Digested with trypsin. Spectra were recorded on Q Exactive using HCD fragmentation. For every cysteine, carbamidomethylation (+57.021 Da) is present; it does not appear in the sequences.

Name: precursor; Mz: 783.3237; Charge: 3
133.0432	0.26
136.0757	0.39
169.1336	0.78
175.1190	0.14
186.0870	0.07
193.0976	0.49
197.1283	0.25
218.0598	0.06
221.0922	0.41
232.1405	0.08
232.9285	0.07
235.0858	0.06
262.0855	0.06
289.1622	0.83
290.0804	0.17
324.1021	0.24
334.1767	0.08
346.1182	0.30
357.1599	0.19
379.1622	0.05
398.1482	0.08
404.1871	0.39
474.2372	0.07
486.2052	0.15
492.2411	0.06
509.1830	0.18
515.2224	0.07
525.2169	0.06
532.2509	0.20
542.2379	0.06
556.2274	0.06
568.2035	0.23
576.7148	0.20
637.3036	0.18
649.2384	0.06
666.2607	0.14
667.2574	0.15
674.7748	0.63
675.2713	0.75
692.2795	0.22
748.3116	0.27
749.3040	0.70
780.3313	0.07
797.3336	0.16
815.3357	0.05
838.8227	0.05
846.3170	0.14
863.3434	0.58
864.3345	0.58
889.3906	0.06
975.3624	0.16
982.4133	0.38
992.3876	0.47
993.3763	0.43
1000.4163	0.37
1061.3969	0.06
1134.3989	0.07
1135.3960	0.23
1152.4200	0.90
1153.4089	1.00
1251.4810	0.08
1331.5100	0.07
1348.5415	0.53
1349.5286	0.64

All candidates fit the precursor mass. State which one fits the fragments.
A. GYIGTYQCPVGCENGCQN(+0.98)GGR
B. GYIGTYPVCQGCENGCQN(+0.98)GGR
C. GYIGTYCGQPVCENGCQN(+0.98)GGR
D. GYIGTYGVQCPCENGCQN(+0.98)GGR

GYIGTYCGQPVCENGCQN(+0.98)GGR, option C. b and y ion matches: 14 for A, 14 for B, 19 for C and 14 for D.

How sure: high
Explained peaks: imm C(cam) at 133.0432, imm Y at 136.0757, internal-PV-CO at 169.1336, y1 at 175.1190, internal-GQ at 186.0870, a2 at 193.0976, internal-PV at 197.1283, internal-CG at 218.0598, b2 at 221.0922, y2 at 232.1405, internal-CE-CO at 262.0855, y3 at 289.1622, internal-CE at 290.0804, internal-YC at 324.1021, b3 at 334.1767, internal-CGQ at 346.1182, internal-PVC at 357.1599, y4 at 404.1871, b5-H2O at 474.2372, internal-PVCE at 486.2052, b5 at 492.2411, internal-YCGQ at 509.1830, y5-NH3 at 515.2224, y5 at 532.2509, y10-NH3^2 at 568.2035, y10^2 at 576.7148, b6-H2O at 637.3036, y12-NH3^2 at 666.2607, y12^2 at 674.7748, y12^2+i at 675.2713, y6 at 692.2795, y7 at 749.3040, b7-H2O at 797.3336, b7 at 815.3357, y15-NH3^2 at 838.8227, y8-NH3 at 846.3170, y8 at 863.3434, y9-NH3 at 975.3624, b9-H2O at 982.4133, y9 at 992.3876, b9 at 1000.4163, y10-H2O at 1134.3989, y10-NH3 at 1135.3960, y10 at 1152.4200, y11 at 1251.4810, y12-NH3 at 1331.5100, y12 at 1348.5415